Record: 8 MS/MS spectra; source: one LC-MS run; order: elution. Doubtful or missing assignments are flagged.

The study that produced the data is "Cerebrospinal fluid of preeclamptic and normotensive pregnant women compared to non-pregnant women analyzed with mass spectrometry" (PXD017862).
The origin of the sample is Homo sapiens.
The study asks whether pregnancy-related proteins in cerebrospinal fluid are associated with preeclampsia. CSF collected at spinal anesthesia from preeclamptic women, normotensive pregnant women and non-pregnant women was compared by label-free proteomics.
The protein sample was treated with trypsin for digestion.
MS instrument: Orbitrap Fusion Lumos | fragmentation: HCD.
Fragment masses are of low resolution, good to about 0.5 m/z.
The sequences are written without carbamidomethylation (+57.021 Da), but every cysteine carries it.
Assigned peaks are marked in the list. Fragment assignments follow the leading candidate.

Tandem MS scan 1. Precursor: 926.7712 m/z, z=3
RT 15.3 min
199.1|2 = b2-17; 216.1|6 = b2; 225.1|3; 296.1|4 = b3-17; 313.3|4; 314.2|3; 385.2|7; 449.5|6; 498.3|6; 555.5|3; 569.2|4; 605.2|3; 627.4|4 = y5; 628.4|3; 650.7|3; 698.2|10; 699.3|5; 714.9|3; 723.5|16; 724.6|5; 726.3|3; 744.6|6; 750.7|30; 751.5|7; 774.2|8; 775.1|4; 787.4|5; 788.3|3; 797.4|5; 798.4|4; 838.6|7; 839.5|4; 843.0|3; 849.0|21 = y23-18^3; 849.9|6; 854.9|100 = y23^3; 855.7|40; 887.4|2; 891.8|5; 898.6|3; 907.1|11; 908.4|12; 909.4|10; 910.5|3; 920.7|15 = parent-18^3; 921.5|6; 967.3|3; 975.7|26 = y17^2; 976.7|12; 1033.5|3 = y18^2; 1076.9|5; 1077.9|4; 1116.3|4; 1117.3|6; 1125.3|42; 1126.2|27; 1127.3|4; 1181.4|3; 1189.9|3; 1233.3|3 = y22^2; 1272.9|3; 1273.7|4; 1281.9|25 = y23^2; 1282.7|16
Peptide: SQPSQPSDHHETPPAAPDRN(+0.98)PQNIR isolated at M+1 [90%]
PTMs: deamidation on N20
Calculated mass: 2776.2913 Da
Protein match: Neural cell adhesion molecule L1-like protein (CHL1, O00533)
Residues the ladder does not order: S1-Q2, S4-S7, H9-N20, P21-R25

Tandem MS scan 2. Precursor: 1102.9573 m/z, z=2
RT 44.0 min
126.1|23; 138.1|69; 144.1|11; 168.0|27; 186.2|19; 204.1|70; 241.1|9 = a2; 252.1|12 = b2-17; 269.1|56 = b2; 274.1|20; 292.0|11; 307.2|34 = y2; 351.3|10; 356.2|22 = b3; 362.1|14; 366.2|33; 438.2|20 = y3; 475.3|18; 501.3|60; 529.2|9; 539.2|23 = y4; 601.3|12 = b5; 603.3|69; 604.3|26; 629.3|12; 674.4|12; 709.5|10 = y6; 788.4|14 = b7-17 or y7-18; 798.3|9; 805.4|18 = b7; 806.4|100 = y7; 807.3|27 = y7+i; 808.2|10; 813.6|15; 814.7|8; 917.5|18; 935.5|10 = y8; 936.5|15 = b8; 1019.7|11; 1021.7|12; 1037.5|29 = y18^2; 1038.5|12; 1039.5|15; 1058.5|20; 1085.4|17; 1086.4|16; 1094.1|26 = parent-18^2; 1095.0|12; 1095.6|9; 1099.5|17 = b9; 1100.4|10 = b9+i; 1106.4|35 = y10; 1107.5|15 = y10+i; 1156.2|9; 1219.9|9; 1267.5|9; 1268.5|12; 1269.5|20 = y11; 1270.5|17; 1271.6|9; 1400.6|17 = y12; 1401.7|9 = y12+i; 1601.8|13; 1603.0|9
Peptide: MHSMNGFMYGNQ(+0.98)PGLTMCK [75%]; else MHSMNGFMYGN(+0.98)QPGLTMCK [20%]
Same sequence; the site is what is uncertain.
Protein match: Ceruloplasmin (CP, P00450)

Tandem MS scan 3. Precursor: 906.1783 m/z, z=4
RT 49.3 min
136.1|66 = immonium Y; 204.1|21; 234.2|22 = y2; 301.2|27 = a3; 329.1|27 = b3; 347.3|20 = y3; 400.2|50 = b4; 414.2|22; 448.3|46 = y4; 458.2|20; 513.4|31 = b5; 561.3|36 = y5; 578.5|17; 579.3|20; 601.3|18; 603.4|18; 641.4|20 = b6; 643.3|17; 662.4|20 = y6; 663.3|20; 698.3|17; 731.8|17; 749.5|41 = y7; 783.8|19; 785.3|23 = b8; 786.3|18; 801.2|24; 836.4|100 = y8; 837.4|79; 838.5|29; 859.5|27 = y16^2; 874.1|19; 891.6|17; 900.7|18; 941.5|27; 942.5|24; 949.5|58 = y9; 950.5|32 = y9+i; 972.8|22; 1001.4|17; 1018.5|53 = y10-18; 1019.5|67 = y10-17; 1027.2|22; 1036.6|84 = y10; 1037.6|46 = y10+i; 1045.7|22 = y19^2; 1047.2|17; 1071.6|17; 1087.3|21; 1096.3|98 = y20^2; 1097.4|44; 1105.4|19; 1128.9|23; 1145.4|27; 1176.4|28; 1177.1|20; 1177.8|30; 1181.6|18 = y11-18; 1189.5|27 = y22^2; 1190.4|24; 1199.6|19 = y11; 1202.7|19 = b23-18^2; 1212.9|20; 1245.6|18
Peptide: VDNALQSGN(+0.98)SQESVTEQDSKDSTYSLSSTLTLSK isolated at M+1 [65%]; else VDNALQSGNSQ(+0.98)ESVTEQDSKDSTYSLSSTLTLSK isolated at M+1 [10%]

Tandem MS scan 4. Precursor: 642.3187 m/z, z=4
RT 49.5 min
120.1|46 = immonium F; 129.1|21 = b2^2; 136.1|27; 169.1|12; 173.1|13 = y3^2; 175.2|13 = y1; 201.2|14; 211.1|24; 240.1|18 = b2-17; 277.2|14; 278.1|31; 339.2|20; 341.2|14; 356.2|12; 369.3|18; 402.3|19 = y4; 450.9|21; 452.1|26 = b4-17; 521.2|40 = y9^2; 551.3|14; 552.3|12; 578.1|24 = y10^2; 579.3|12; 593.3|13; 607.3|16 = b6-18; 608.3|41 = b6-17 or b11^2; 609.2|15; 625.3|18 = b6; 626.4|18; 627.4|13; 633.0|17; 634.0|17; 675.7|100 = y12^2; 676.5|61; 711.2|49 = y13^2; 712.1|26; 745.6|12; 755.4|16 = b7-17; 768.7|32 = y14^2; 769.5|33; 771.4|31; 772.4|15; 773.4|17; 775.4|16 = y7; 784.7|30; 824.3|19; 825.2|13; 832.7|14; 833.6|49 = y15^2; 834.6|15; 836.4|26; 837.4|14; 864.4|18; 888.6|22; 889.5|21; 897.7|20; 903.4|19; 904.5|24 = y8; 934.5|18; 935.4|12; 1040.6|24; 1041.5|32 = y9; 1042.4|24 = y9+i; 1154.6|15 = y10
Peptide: QKPDGVFQ(+0.98)EDAPVIHQ(+0.98)EMIGGLR [60%]; else Q(+0.98)KPDGVFQEDAPVIHQ(+0.98)EMIGGLR [40%]
Same sequence; the site is what is uncertain.
Protein match: Complement C3 (C3, P01024)

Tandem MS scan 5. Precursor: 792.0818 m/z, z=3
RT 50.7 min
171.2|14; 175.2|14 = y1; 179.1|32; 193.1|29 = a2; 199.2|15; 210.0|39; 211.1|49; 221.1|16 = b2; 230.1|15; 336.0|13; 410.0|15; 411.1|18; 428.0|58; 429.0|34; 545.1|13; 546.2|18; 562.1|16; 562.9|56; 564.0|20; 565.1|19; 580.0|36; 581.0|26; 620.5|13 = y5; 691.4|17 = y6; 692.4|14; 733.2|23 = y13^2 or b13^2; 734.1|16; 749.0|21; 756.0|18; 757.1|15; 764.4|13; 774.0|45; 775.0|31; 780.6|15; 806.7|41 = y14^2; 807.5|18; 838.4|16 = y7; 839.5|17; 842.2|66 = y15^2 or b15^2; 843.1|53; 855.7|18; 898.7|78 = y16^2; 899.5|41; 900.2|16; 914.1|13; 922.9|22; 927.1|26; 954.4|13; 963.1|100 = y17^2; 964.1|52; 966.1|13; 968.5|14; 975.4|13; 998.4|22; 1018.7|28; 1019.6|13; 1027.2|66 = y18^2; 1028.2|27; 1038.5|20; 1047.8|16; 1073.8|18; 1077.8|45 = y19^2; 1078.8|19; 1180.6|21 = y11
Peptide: GYTQQ(+0.98)LAFRQPSSAFAAFVKR [80%]; else GYTQ(+0.98)QLAFRQPSSAFAAFVKR [10%]; else GYTQQLAFRQ(+0.98)PSSAFAAFVKR [5%]
Same sequence; the site is what is uncertain.
Protein match: Complement C3 (C3, P01024)

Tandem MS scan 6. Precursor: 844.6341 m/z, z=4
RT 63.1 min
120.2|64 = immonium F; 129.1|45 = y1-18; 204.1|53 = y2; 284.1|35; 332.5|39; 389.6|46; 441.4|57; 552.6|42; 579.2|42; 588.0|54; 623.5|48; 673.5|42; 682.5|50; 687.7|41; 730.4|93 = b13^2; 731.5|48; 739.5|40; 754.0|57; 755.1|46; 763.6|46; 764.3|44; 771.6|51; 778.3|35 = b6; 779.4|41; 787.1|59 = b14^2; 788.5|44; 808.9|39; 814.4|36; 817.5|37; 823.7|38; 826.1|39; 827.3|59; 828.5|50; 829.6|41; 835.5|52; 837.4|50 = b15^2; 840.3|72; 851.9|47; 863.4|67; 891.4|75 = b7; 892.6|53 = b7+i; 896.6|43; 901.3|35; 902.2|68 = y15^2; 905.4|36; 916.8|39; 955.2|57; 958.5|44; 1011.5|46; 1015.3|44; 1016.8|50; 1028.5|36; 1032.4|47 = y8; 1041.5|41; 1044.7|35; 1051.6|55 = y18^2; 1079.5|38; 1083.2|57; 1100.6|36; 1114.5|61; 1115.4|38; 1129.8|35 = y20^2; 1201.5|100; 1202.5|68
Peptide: DHNCHNLPEGVADLTQIDVN(+0.98)VQDHFWDGK isolated at M+1 [80%]

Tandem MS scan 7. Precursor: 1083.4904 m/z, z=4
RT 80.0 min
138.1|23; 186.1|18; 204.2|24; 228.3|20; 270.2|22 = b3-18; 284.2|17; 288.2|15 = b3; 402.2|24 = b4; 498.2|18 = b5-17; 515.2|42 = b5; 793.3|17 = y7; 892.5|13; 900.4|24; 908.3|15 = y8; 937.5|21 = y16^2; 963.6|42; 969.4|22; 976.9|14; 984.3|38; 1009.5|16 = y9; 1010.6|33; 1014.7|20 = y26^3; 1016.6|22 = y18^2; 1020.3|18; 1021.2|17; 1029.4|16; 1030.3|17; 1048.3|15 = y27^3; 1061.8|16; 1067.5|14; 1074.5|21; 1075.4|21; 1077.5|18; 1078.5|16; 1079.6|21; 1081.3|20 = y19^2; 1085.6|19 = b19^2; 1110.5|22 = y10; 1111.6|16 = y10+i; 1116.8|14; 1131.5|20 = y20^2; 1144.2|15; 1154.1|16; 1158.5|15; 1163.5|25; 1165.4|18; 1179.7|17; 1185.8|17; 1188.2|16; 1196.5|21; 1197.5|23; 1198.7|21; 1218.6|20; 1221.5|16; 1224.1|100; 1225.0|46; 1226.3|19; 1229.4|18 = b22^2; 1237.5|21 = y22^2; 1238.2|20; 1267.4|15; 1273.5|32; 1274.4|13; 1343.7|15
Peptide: DTANLFPQTSLTLHMWPDTEGTFN(+0.98)VECLTTDHYTGGMK isolated at M+1 [85%]
PTMs: deamidation on N24
Calculated mass: 4328.9341 Da
Protein match: Ceruloplasmin (CP, P00450)
Residues the ladder does not order: D1-A3, F6-L11, L13-W16, P17-D18, G21-T22, F23-L28, H32-K38

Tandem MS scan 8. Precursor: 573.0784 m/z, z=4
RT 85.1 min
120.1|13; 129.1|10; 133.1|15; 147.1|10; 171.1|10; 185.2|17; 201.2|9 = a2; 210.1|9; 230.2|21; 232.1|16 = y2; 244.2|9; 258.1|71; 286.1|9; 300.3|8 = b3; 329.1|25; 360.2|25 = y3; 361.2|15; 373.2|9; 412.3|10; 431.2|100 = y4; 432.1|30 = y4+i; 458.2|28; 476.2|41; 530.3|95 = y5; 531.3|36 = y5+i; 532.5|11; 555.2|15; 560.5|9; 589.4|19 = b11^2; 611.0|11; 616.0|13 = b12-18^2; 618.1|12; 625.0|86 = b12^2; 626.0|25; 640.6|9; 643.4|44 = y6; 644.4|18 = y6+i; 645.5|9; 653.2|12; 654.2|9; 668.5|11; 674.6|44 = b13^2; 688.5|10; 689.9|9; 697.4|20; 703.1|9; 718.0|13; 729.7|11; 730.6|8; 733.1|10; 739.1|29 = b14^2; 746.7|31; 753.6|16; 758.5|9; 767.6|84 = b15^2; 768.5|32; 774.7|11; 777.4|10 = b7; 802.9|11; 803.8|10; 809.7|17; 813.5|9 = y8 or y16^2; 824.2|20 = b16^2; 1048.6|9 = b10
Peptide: LDAHKVLSALQ(+0.98)AVQ(+0.98)GLLVAQGR [90%]
PTMs: deamidation on Q11 and deamidation on Q14
Calculated mass: 2288.2852 Da
Mass error: -0.3 ppm
Protein match: Angiotensinogen (AGT, P01019)
Residues the ladder does not order: L1-A3, H4-L7, S8-L10, G21-R22